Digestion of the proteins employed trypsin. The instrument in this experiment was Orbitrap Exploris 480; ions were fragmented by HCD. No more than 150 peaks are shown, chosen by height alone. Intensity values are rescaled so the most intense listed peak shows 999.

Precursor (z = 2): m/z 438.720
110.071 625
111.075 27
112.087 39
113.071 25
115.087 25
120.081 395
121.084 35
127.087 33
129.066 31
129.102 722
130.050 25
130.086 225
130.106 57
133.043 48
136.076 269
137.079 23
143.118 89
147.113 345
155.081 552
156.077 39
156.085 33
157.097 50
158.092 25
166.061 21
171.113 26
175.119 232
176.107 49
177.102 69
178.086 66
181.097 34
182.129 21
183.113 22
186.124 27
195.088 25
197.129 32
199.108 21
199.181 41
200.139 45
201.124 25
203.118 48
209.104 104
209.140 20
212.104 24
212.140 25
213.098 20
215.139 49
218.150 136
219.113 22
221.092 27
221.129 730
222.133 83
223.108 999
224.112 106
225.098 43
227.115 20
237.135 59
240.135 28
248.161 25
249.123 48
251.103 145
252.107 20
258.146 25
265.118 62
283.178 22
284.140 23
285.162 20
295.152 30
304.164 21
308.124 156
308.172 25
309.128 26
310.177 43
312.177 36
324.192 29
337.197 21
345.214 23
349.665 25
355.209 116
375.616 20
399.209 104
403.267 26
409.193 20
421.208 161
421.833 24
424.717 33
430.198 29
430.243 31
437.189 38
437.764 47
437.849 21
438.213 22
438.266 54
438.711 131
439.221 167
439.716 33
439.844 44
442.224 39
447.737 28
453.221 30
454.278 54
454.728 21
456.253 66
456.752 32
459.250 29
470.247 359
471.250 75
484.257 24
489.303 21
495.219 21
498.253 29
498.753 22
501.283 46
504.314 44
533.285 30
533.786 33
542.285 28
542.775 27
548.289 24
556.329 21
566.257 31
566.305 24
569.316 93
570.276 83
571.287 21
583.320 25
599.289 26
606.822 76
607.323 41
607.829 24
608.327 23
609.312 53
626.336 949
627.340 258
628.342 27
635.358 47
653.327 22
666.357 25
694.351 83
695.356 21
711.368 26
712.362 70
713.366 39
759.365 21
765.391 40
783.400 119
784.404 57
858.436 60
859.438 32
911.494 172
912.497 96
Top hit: SYGVASHR [high]
PTMs: none | Chemical formula: C37H57N13O12 | Explained intensity: 38% | Bond coverage: 6 of 7 | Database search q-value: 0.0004 | Residues whose order the peaks leave open: S1-Y2
Labelled peaks: [(223.108, "a2"), (626.336, "y6"), (110.071, "imm. H"), (470.247, "y4"), (136.076, "imm. Y"), (627.340, "y6 isotope"), (175.119, "y1"), (308.124, "b3"), (251.103, "b2"), (224.112, "a2 isotope"), (399.209, "y3"), (569.316, "y5"), (471.250, "y4 isotope"), (609.312, "y6-NH3"), (112.087, "imm. R-NH3"), (312.177, "y2"), (453.221, "y4-NH3"), (295.152, "y2-NH3"), (240.135, "internal-VAS-H2O"), (111.075, "imm. H isotope"), (628.342, "y6 2nd isotope"), (309.128, "b3 isotope"), (258.146, "internal-VAS"), (158.092, "y1-NH3"), (137.079, "imm. Y isotope"), (285.162, "y5++"), (252.107, "b2 isotope"), (227.115, "y4-NH3++")]